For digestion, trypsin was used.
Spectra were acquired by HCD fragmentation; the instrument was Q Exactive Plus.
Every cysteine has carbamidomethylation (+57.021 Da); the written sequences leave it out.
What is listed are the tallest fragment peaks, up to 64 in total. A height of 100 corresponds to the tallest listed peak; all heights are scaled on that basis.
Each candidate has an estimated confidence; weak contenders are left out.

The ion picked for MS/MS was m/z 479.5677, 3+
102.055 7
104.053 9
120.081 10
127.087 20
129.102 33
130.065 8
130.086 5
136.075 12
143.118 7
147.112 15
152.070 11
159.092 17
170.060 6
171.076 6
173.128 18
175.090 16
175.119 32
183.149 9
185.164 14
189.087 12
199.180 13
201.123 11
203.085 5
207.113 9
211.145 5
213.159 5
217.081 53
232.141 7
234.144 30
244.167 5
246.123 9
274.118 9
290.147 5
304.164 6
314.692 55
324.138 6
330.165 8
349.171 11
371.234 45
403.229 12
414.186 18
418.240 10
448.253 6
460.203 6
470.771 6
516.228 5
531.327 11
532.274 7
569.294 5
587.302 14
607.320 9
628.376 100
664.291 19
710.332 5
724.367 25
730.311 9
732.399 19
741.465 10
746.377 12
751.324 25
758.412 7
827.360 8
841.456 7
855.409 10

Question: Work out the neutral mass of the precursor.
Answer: It is 1435.681 Da, since (m/z − 1.00728) × 3 gives that value.

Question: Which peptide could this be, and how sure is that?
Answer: VKETEVSWEDSK
P(correct): 99%
Also possible: none in contention

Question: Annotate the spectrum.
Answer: 102.055 -> imm. E | 129.102 -> y1-H2O | 130.086 -> y1-NH3 | 147.112 -> y1 | 159.092 -> imm. W | 175.090 -> y3 2+ | 211.145 -> b2-NH3 | 234.144 -> y2 | 324.138 -> y5-NH3 2+ | 349.171 -> y3 | 460.203 -> y4-H2O | 569.294 -> b5-H2O | 587.302 -> b5 | 664.291 -> y5 | 751.324 -> y6

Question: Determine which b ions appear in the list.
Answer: b5.

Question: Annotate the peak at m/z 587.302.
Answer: For m/z 587.302, the assignment is b5: the first 5 residues (VKETE), charge 1+.

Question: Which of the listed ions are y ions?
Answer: y1, y2, y3, y5 and y6.

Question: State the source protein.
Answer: Uncharacterized protein (AXG93_1154s1460, A0A176WTT7), residues 468 to 479 (shared; other genes: 1).